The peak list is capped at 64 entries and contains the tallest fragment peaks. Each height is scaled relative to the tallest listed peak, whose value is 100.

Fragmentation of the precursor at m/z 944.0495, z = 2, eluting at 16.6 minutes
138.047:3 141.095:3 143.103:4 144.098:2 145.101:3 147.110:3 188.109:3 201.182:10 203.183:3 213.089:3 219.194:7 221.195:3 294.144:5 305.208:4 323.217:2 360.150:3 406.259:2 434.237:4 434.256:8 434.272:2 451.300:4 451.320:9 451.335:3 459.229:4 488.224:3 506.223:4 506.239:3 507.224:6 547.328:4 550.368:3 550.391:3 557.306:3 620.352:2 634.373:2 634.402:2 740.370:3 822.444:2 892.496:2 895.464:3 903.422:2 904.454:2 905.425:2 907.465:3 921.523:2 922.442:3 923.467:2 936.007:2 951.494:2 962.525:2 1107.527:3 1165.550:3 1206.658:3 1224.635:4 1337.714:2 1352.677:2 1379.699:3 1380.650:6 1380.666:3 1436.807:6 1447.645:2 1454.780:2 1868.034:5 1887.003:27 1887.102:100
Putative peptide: [iTRAQ8plex]-EISSTESSVLVK[iTRAQ8plex], probability 0.90
Mods: an iTRAQ 8-plex tag on the N-terminus and an iTRAQ 8-plex tag on K12
Monoisotopic mass: 1886.0822 Da
Error: +1.2 ppm
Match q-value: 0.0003
Order not shown by the fragments: I2-S3, S4-T5, S7-V9
Annotation:
138.047 3 ?
141.095 3 ?
143.103 4 ?
144.098 2 ?
145.101 3 ?
147.110 3 ?
188.109 3 ?
201.182 10 ?
203.183 3 ?
213.089 3 ?
219.194 7 ?
221.195 3 ?
294.144 5 ?
305.208 4 ?
323.217 2 ?
360.150 3 ?
406.259 2 a1
434.237 4 ?
434.256 8 b1
434.272 2 ?
451.300 4 ?
451.320 9 y1
451.335 3 ?
459.229 4 ?
488.224 3 ?
506.223 4 ?
506.239 3 ?
507.224 6 ?
547.328 4 ?
550.368 3 ?
550.391 3 y2
557.306 3 ?
620.352 2 ?
634.373 2 b3
634.402 2 ?
740.370 3 ?
822.444 2 b5
892.496 2 ?
895.464 3 ?
903.422 2 ?
904.454 2 ?
905.425 2 ?
907.465 3 ?
921.523 2 ?
922.442 3 ?
923.467 2 ?
936.007 2 ?
951.494 2 b6
962.525 2 ?
1107.527 3 ?
1165.550 3 ?
1206.658 3 ?
1224.635 4 b9
1337.714 2 b10
1352.677 2 ?
1379.699 3 ?
1380.650 6 ?
1380.666 3 ?
1436.807 6 ?
1447.645 2 ?
1454.780 2 ?
1868.034 5 ?
1887.003 27 ?
1887.102 100 parent

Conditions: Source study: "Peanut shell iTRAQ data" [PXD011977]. The sample is from Arachis hypogaea. Experimental condition: run type: fraction series; material: shell; extract: high-pH reversed-phase peptide fraction; itraq channels: mixed treatment conditions. The peptides come from proteins digested with trypsin. MS instrument: TripleTOF 5600.